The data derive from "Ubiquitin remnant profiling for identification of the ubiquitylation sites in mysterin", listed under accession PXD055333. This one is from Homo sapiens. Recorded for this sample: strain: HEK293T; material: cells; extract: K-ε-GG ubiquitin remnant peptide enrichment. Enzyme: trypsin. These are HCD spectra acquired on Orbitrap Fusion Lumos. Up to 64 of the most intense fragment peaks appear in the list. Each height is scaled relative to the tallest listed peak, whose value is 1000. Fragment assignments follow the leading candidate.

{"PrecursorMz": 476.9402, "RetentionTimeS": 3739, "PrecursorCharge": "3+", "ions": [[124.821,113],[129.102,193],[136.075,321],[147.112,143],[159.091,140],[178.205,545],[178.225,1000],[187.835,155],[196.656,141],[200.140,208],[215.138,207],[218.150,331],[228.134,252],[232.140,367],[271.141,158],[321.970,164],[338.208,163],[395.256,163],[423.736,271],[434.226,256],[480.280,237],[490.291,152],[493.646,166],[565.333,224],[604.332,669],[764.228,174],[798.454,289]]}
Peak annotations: 147.112 y1 +K | 218.150 y2 +A | 434.226 y4 +SE | 604.332 y6 +GI | 423.736 y7(2+) +K(gg) | 480.280 y8(2+) +I | 129.102 y1-18 | 200.140 y2-18 | 338.208 b3-18 | 565.333 b5-18 | 215.138 a2
Proposed sequence: ELINIK(gg)GISEAK
Assignment confidence: 99%
Modified residues: a diglycine remnant of ubiquitin on K6
Molecular formula: C62H109N17O21
Theoretical neutral mass: 1427.7984 Da
Mass error: +0.3 ppm
Backbone bonds with an ion: 6 of 11
Measured neutral mass: 1427.799 Da